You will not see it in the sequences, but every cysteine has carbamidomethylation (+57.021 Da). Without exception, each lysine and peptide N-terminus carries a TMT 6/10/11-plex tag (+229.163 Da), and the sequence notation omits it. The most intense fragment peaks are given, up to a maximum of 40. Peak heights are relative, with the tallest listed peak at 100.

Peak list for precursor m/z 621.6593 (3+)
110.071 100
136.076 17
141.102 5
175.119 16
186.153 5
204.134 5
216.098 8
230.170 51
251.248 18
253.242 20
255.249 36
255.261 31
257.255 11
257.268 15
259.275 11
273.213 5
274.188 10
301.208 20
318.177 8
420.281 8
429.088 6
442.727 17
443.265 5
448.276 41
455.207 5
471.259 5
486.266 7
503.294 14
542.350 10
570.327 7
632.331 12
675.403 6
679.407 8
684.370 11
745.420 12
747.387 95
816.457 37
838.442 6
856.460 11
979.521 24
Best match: AFPSDHYAIESQIR [99%]
Monoisotopic mass: 1861.9526 Da; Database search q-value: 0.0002; Precursor neutral mass: 1861.956 Da
Peak annotations:
- imm(H), 110.07
- b5, 747.39
- tag ion, 230.17
- b2, 448.28
- y7, 816.46
- y8, 979.52
- b1, 301.21
- b6^2, 442.73
- imm(Y), 136.08
- y1, 175.12
- y4, 503.29
- y6, 745.42
- y5, 632.33
- int SQ, 216.10
- a2, 420.28
- y4-17, 486.27
- a1, 273.21

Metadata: The sample material stems from Cyprinodon variegatus. Sample details: run type: fraction series; material: liver; sex: male; TMT mix: 5 ethinyl estradiol 100 ng/L pools and 5 solvent control (DMSO) pools; time: 7 days exposure. Enzyme: trypsin. Run on LTQ Orbitrap Elite.